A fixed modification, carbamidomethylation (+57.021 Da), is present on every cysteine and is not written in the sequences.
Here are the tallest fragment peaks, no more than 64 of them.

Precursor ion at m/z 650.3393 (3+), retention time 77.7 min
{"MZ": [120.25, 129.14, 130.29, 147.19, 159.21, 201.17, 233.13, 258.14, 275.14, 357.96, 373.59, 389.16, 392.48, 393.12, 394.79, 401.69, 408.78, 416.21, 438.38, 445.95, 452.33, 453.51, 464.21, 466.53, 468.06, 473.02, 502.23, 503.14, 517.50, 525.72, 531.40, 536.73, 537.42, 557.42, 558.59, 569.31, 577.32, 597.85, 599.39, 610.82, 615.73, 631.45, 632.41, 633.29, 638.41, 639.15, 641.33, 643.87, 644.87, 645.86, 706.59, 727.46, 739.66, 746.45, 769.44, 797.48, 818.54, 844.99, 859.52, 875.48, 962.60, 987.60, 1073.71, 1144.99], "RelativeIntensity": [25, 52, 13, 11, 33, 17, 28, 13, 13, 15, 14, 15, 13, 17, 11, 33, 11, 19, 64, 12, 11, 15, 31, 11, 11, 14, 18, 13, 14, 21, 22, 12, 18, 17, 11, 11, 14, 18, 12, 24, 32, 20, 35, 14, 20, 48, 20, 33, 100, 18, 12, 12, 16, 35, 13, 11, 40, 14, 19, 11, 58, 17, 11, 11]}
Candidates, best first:
1) LFKIEDLQGSWDEIQK [99%]
Mods: none | Elemental formula: C89H137N21O28 | Calculated mass: 1947.9942 Da | Precursor mass error: +1.0 ppm | Matched intensity: 35% | Bond coverage: 12 of 15 | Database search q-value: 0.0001 | Order taken from the database: L1-F2, I4-E5, E13-I14
Peak assignments:
962.60: y8
129.14: y1-H2O
818.54: y6
746.45: b6
632.41: y5
159.21: imm. W
233.13: a2
120.25: imm. F
631.45: b5
859.52: b7
987.60: b8
557.42: b10-H2O^2+
389.16: b3
453.51: y7^2+
517.50: y4
844.99: y14^2+
633.29: y5 iso1
275.14: y2
147.19: y1

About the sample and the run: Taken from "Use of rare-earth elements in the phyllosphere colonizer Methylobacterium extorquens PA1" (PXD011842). The origin of the sample is Methylorubrum extorquens PA1. The sample: strain: PA1; material: bacterial cells; setting: in planta (Arabidopsis thaliana phyllosphere). Peptides were generated by digestion with trypsin. The spectra come from Orbitrap Fusion, and fragmentation was by HCD. Expect fragment mass errors of up to 0.5 m/z.